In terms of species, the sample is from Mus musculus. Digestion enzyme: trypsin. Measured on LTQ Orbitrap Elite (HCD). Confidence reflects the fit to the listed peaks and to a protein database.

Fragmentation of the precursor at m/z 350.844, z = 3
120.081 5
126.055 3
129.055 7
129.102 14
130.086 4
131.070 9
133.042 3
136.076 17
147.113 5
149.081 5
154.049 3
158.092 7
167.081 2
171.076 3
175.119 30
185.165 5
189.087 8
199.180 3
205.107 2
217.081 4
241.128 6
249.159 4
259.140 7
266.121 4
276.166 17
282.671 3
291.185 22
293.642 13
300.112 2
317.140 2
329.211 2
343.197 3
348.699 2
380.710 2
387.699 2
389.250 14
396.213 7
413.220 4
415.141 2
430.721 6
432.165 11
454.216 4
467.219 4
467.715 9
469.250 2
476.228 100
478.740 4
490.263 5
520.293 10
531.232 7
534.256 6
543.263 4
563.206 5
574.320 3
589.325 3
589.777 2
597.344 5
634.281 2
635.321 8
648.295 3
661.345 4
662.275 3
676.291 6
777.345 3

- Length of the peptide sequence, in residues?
  Its length is 8 residues.

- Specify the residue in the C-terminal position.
  That is arginine (R).

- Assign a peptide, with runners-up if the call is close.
  VC[Carbamidomethyl]RDMITR
Match probability: 99%
Alternative assignments: nothing close

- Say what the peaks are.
  - y1, 175.119
- y2, 276.166
- y3, 389.250
- y4, 520.293
- y5, 635.321
- y6++, 396.213
- y7++, 476.228
- b4, 531.232
- b4++, 266.121
- b5, 662.275
- y1-NH3, 158.092
- y2-NH3, 259.140
- y6-NH3++, 387.699
- y7-H2O++, 467.219
- y7-NH3++, 467.715
- a5, 634.281
- C[Carbamidomethyl]R internal, 317.140
- C[Carbamidomethyl]RD internal, 432.165
- C[Carbamidomethyl]RDM internal, 563.206
- imm. C(cam), 133.042

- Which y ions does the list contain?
  y1, y2, y3, y4, y5, y6 and y7.